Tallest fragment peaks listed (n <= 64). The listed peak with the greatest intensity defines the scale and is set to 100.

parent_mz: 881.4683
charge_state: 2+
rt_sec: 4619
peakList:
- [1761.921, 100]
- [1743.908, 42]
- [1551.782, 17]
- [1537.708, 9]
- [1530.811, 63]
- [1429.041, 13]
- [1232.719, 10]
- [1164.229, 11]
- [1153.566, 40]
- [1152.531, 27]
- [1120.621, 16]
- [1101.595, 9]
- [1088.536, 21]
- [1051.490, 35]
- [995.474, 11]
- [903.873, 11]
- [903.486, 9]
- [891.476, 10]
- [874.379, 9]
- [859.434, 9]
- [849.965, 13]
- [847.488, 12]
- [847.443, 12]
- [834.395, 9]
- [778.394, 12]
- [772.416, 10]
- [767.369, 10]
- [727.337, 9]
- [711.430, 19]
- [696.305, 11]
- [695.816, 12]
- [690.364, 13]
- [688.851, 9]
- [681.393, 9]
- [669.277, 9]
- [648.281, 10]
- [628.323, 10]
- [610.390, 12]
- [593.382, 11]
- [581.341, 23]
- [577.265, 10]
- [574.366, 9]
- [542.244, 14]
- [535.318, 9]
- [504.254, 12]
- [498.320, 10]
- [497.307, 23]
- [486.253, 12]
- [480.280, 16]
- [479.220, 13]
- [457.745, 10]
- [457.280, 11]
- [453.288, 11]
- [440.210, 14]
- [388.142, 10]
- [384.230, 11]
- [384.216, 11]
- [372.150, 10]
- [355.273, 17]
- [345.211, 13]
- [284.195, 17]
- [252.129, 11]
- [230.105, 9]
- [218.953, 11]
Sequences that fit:
#1 IIGVNLTGAM[+15.9949]SGWTTPK (prob. 90%)
Calculated monoisotopic mass: 1760.9131 Da
Precursor mass error: +5.1 ppm
Explained intensity: 29%
Source protein: Aconitase-ribosomal protein bL21m fusion protein (aco2, Q9P7D4)
Location: 235-251
Measured neutral mass: 1760.922 Da
Residues the ladder does not order: I1-G3, V4-N5, G8-T14, T15-K17
Identified fragments: 284.195 [b3], 345.211 [y3], 480.280 [b5-NH3], 497.307 [b5], 610.390 [b6], 711.430 [b7], 859.434 [y8-CH4SO], 1051.490 [y10], 1088.536 [y11-CH4SO], 1152.531 [y11], 1761.921 [p]

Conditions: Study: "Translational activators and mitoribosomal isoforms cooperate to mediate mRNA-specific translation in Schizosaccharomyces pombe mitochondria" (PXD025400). organism=Schizosaccharomyces pombe 927. Experimental condition: material: mitochondria; extract: anti-cMyc immunoprecipitate. Digestion of the proteins employed trypsin. The peptides were measured on timsTOF Pro.